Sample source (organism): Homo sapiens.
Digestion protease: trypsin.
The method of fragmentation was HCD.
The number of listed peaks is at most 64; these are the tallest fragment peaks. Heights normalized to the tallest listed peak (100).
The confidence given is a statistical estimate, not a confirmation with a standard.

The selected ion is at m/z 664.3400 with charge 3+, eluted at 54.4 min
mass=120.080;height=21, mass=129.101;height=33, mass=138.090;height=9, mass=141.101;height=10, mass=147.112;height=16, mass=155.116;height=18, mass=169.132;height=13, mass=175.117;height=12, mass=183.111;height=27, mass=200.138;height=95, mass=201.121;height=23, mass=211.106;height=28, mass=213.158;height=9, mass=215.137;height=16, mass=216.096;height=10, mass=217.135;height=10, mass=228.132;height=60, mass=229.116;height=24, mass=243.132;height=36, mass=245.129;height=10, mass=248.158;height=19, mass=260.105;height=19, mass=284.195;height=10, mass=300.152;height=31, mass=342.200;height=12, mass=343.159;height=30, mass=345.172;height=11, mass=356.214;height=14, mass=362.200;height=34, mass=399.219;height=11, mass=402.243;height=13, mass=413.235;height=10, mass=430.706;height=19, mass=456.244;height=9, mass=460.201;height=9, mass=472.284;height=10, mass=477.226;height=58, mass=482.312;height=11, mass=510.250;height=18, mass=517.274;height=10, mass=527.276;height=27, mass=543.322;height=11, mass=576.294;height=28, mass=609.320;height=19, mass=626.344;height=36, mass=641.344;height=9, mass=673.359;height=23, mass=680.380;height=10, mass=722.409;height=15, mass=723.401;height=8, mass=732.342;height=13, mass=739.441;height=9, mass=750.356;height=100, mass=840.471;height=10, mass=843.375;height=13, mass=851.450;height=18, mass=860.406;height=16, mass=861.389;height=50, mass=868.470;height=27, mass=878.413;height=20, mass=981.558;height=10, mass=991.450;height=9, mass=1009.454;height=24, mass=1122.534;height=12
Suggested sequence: NLDLAVLELMQSSVDNTK as its M+1 isotope, probability 0.90
Theoretical neutral mass: 1989.0089 Da | Intensity explained: 82% | Bonds covered: 14 of 17 | From protein: DNA-dependent protein kinase catalytic subunit (PRKDC, P78527) | Location: 1574-1591
Assignments: y1 = 147.112, y2 = 248.158, y3 = 362.200, y4 = 477.226, y5 = 576.294, y7 = 750.356, y8 = 878.413, y9 = 1009.454, y10 = 1122.534, b2 = 228.132, b3 = 343.159, b4 = 456.244, b5 = 527.276, b6 = 626.344, b8 = 868.470, b9 = 981.558, y1-H2O = 129.101, y3-NH3 = 345.172, y4-NH3 = 460.201, y7-H2O = 732.342, y8-H2O = 860.406, y8-NH3 = 861.389, y8-H2O^2+ = 430.706, y9-H2O = 991.450, b2-NH3 = 211.106, b5-NH3 = 510.250, b6-NH3 = 609.320, b7-NH3 = 722.409, b8-NH3 = 851.450, a2 = 200.138, a8 = 840.471, int(LD-CO) = 201.121, int(VL) = 213.158, int(LE-CO) = 215.137, int(QS) = 216.096, int(LM-CO) = 217.135, int(LD) = 229.116, int(LE) = 243.132, int(LM) = 245.129, int(MQ) = 260.105, int(LAV) = 284.195, int(DLA) = 300.152, int(LDL) = 342.200, int(LEL) = 356.214, int(DLAV) = 399.219, int(LDLA) = 413.235